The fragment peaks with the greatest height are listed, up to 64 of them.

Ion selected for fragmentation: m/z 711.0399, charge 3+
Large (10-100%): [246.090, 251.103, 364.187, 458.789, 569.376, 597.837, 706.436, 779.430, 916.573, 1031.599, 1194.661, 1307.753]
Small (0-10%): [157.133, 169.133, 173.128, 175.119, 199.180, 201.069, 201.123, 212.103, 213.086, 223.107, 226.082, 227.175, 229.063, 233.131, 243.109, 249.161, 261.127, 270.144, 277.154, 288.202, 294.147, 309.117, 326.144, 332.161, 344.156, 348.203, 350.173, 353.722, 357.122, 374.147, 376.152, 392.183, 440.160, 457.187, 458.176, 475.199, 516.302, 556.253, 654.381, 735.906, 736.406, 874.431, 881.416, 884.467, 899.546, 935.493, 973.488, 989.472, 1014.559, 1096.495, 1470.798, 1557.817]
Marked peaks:
175.119  y1
288.202  y2
569.376  y5
706.436  y6
353.722  y6²⁺
916.573  y8
458.789  y8²⁺
1031.599  y9
516.302  y9²⁺
1194.661  y10
597.837  y10²⁺
1307.753  y11
654.381  y11²⁺
1470.798  y12
735.906  y12²⁺
779.430  y13²⁺
246.090  b2
374.147  b3
475.199  b4
899.546  y8-NH3
1014.559  y9-NH3
229.063  b2-NH3
357.122  b3-NH3
457.187  b4-H2O
458.176  b4-NH3
556.253  b5-H2O
173.128  int TV-CO
199.180  int IL-CO
201.123  int TV
213.086  int DP
223.107  int SY-CO
227.175  int IL
243.109  int NQ
249.161  int YL-CO
251.103  int SY
277.154  int YL
326.144  int NQT-H2O
332.161  int VSY-H2O
344.156  int NQT
348.203  int PLH
350.173  int VSY
364.187  int SYL
376.152  int YDP
392.183  int LYD
736.406  y12²⁺ 13C
First choice: MNQTVSYLYDPLHPAILR (0.99)
Mods: none; Elemental formula: C97H151N25O27S; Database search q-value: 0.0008; Observed mass: 2130.098 Da; Residues the ladder does not order: M1-N2, P11-L12, P14-I16

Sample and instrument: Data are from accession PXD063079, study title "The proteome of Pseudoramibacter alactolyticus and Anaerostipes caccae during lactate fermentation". The study's record names Anaerostipes caccae and Pseudoramibacter alactolyticus. The sample: material: cells; time: mid-exponential phase. The peptides result from digestion with trypsin. The spectra come from Q Exactive, and fragmentation was by HCD.